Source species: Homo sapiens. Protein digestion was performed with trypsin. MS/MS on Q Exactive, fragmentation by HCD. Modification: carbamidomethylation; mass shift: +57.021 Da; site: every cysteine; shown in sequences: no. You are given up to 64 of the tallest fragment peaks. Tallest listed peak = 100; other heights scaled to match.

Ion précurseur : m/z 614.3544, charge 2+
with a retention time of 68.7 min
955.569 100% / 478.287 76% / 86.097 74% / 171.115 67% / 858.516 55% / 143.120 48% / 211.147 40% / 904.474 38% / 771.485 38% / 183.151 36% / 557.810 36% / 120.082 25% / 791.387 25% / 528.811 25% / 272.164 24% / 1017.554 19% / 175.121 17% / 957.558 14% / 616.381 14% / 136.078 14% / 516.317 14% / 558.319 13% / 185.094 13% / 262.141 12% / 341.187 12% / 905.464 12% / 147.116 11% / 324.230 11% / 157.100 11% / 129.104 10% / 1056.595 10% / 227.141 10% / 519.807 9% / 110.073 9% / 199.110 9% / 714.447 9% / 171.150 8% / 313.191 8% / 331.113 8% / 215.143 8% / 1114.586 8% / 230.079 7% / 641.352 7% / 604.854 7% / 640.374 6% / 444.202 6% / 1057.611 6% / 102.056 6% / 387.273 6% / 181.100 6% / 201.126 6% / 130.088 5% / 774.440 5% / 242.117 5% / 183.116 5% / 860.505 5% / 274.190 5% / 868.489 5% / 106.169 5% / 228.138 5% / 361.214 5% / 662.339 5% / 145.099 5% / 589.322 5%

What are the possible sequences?
* IPLISDDIVDK, very high, 99%

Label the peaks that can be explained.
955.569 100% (?) / 478.287 76% (?) / 86.097 74% (immonium L/I) / 171.115 67% (?) / 858.516 55% (?) / 143.120 48% (?) / 211.147 40% (b2) / 904.474 38% (y8) / 771.485 38% (?) / 183.151 36% (a2) / 557.810 36% (y10^2) / 120.082 25% (?) / 791.387 25% (y7) / 528.811 25% (?) / 272.164 24% (?) / 1017.554 19% (y9) / 175.121 17% (?) / 957.558 14% (?) / 616.381 14% (?) / 136.078 14% (?) / 516.317 14% (?) / 558.319 13% (?) / 185.094 13% (?) / 262.141 12% (y2) / 341.187 12% (?) / 905.464 12% (?) / 147.116 11% (y1) / 324.230 11% (b3) / 157.100 11% (?) / 129.104 10% (y1-H2O) / 1056.595 10% (?) / 227.141 10% (?) / 519.807 9% (?) / 110.073 9% (?) / 199.110 9% (?) / 714.447 9% (?) / 171.150 8% (?) / 313.191 8% (?) / 331.113 8% (?) / 215.143 8% (?) / 1114.586 8% (y10) / 230.079 7% (?) / 641.352 7% (?) / 604.854 7% (?) / 640.374 6% (?) / 444.202 6% (?) / 1057.611 6% (?) / 102.056 6% (?) / 387.273 6% (?) / 181.100 6% (?) / 201.126 6% (?) / 130.088 5% (y1-NH3) / 774.440 5% (?) / 242.117 5% (?) / 183.116 5% (?) / 860.505 5% (?) / 274.190 5% (?) / 868.489 5% (?) / 106.169 5% (?) / 228.138 5% (?) / 361.214 5% (y3) / 662.339 5% (?) / 145.099 5% (?) / 589.322 5% (y5)

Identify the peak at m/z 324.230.
You are looking at b3 at m/z 324.230, which corresponds to the first 3 residues (IPL), charge 1+.

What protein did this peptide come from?
DNA-directed RNA polymerase II subunit RPB3 (POLR2C, P19387), residues 71 to 81.

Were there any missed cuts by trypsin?
Count: 0.

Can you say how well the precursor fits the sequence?
The error is +15.0 ppm relative to the theoretical m/z of 614.3452.